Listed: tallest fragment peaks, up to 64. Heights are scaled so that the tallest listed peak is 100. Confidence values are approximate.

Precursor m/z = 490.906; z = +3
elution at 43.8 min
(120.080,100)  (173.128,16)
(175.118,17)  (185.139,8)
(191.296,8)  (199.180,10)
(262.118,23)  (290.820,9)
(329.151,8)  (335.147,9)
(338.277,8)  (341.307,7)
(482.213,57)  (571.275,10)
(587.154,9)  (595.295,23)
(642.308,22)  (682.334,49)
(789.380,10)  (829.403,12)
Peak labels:
175.118 y1 +R
335.147 y2 +C[Carbamidomethyl]
482.213 y3 +F
595.295 y4 +L
682.334 y5 +S
829.403 y6 +F
571.275 b5
642.308 b6 +A
789.380 b7 +F
120.080 imm(F)
Call: KDPETAFSLFC[Carbamidomethyl]R - 99%
Molecular formula: C65H99N17O20S
Calculated monoisotopic mass: 1469.6973 Da
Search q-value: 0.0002
Source protein: HMG box domain-containing protein (penr-1, O16487)
Observed mass: 1469.696 Da

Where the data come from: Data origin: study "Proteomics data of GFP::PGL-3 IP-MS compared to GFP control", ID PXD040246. Taxon: Caenorhabditis elegans. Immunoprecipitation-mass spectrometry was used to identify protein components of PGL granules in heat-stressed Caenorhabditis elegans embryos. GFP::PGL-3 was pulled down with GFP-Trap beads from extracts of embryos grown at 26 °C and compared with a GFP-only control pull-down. Sample conditions: material: embryos; treatment: heat stress (26 °C); extract: GFP-Trap immunoprecipitation. Digestion protease: trypsin. How were the spectra acquired? On Orbitrap Exploris 480, using HCD.